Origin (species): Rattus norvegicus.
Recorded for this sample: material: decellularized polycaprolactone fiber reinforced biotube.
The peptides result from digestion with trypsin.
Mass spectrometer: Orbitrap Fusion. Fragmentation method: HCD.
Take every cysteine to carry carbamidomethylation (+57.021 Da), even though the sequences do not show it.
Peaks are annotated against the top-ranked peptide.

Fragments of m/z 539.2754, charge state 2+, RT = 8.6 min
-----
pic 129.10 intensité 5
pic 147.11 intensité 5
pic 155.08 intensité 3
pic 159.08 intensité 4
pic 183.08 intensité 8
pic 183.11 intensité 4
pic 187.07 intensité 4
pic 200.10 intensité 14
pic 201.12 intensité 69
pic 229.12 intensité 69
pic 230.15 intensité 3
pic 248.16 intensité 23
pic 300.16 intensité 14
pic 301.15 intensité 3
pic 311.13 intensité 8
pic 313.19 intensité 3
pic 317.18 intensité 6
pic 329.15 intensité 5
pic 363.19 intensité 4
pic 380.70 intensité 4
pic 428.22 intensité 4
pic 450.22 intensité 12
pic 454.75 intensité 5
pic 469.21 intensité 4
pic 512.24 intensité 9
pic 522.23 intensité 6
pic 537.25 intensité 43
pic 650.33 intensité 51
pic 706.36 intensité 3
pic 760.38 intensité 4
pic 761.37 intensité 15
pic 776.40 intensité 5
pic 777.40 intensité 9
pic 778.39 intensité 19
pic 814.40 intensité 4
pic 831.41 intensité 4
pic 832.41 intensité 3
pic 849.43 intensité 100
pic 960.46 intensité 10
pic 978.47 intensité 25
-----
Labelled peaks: 129.10 [y1-H2O]; 147.11 [y1]; 200.10 [int(AQ)]; 201.12 [a2]; 229.12 [b2]; 230.15 [y2-H2O]; 248.16 [y2]; 300.16 [b3]; 311.13 [int(EAQ-H2O)]; 313.19 [int(AQL)]; 329.15 [int(EAQ)]; 363.19 [y3]; 380.70 [y7-H2O²⁺]; 428.22 [b4]; 450.22 [y4]; 537.25 [y5]; 650.33 [y6]; 760.38 [y7-H2O]; 761.37 [y7-NH3]; 778.39 [y7]; 831.41 [y8-H2O]; 832.41 [y8-NH3]; 849.43 [y8]; 960.46 [y9-H2O]; 978.47 [y9]
Potential peptides:
1. VEAQLSSDTK (0.99)
PTMs: none; Formula: C44H76N12O19; Calculated mass: 1076.5350 Da; Matched intensity: 87%; Source protein: Inhibitor of nuclear factor kappa-B kinase-interacting protein (Ikbip, Q5EAJ6); Residues: 224-233; Species: Rattus norvegicus